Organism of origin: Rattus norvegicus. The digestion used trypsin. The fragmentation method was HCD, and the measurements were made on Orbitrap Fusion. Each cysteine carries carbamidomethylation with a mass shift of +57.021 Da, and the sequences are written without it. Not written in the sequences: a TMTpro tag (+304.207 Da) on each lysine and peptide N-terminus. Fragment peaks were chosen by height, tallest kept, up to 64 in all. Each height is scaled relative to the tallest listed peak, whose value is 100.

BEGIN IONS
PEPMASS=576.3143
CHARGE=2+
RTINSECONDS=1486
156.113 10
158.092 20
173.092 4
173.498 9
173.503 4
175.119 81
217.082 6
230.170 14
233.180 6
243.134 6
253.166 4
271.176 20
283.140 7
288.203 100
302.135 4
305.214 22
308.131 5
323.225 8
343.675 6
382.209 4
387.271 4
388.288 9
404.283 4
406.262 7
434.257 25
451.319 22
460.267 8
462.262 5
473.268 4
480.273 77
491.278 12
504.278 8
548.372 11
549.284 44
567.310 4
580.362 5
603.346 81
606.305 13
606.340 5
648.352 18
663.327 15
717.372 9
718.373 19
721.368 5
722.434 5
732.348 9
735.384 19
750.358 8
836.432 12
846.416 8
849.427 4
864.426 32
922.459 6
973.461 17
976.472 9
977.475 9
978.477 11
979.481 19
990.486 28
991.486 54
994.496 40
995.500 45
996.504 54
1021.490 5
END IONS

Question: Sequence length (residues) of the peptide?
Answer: Length: 7 residues.

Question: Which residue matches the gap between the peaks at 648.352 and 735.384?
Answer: The distance between the peaks is 87.032, which fits the residue mass of serine (S), 87.032.

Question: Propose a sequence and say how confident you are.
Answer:
- EDVSELR 99%

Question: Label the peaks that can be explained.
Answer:
158.092  y1-NH3
175.119  y1
217.082  int SE
243.134  int EL
271.176  y2-NH3
288.203  y2
302.135  int DVS
305.214  intact tag
406.262  a1
434.257  b1
504.278  y4
549.284  b2
567.310  p-H2O^2+
603.346  y5
648.352  b3
717.372  b4-H2O
718.373  y6
735.384  b4
836.432  a5
846.416  b5-H2O
864.426  b5